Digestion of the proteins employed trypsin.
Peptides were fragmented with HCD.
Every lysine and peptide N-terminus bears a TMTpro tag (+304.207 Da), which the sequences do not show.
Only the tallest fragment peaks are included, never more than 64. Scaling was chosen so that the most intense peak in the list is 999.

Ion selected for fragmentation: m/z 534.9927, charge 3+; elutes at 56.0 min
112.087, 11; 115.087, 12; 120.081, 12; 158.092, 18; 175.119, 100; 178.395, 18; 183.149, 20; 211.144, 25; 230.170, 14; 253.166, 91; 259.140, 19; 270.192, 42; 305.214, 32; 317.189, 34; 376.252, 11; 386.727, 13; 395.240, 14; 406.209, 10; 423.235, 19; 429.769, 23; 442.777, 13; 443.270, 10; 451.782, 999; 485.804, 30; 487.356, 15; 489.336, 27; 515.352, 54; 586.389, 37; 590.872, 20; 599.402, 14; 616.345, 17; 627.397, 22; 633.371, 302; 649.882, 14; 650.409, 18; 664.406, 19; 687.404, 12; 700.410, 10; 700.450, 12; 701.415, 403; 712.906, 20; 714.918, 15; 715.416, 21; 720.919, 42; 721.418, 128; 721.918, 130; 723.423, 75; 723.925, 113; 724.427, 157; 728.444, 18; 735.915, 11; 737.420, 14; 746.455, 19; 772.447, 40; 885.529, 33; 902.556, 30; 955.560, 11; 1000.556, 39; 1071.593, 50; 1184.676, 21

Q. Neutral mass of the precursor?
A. Using (m/z − 1.00728) × 3, the mass is 1601.956 Da.

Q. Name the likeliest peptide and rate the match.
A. PLADLRPLFTR, probability 99%

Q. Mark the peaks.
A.
* 175.119 = y1
* 423.235 = y3
* 633.371 = y5
* 317.189 = y5++
* 395.240 = y6++
* 902.556 = y7
* 451.782 = y7++
* 515.352 = b2
* 586.389 = b3
* 701.415 = b4
* 485.804 = b6++
* 590.872 = b8++
* 664.406 = b9++
* 158.092 = y1-NH3
* 259.140 = y2-NH3
* 406.209 = y3-NH3
* 616.345 = y5-NH3
* 772.447 = y6-NH3
* 386.727 = y6-NH3++
* 885.529 = y7-NH3
* 442.777 = y7-H2O++
* 443.270 = y7-NH3++
* 1000.556 = y8-NH3
* 1071.593 = y9-NH3
* 1184.676 = y10-NH3
* 487.356 = a2
* 183.149 = internal-PL-CO
* 211.144 = internal-PL
* 270.192 = internal-LR
* 112.087 = imm. R-NH3
* 120.081 = imm. F
* 305.214 = cleaved tag

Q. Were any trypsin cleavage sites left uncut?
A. The peptide contains none.